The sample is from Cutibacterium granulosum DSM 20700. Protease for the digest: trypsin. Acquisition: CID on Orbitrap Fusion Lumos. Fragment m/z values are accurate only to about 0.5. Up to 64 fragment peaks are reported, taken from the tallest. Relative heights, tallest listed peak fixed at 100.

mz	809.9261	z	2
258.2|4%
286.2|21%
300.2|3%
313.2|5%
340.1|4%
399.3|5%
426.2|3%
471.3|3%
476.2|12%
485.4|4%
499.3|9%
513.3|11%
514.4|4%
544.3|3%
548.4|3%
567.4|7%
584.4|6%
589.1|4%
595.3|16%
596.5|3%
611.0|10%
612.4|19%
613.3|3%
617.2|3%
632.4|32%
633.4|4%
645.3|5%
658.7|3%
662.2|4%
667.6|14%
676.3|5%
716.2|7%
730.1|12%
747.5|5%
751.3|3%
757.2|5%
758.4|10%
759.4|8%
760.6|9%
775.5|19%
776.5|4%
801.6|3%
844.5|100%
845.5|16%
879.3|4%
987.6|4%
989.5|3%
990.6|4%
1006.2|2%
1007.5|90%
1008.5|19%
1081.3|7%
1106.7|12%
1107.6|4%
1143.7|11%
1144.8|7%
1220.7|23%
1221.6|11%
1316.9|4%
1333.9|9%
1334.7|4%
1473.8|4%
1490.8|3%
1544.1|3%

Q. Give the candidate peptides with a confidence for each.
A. VWINVYPDRPMTK
Probability: 0.99

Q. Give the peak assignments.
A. a2 (258.2) | b2 (286.2) | b3 (399.3) | y4 (476.2) | a4 (485.4) | b4 (513.3) | b4 iso1 (514.4) | a5 (584.4) | b5-NH3 (595.3) | b5-NH3 iso1 (596.5) | y10++ (611.0) | b5 (612.4) | b5 iso1 (613.3) | y5 (632.4) | y5 iso1 (633.4) | y11++ (667.6) | b6-NH3 (758.4) | y12++ (760.6) | b6 (775.5) | b6 iso1 (776.5) | y7 (844.5) | y7 iso1 (845.5) | b8 (987.6) | y8-H2O (989.5) | y8-NH3 (990.6) | y8 (1007.5) | y8 iso1 (1008.5) | y9 (1106.7) | y9 iso1 (1107.6) | b9 (1143.7) | b9 iso1 (1144.8) | y10 (1220.7) | y10 iso1 (1221.6) | y11 (1333.9)

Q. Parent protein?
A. Large ribosomal subunit protein uL16 (rplP, U1ETN3), residues 64 to 76.

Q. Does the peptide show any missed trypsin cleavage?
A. No missed cleavages.

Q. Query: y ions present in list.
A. y4, y5, y7, y8, y9, y10, y11 and y12.

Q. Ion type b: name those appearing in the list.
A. b2, b3, b4, b5, b6, b8 and b9.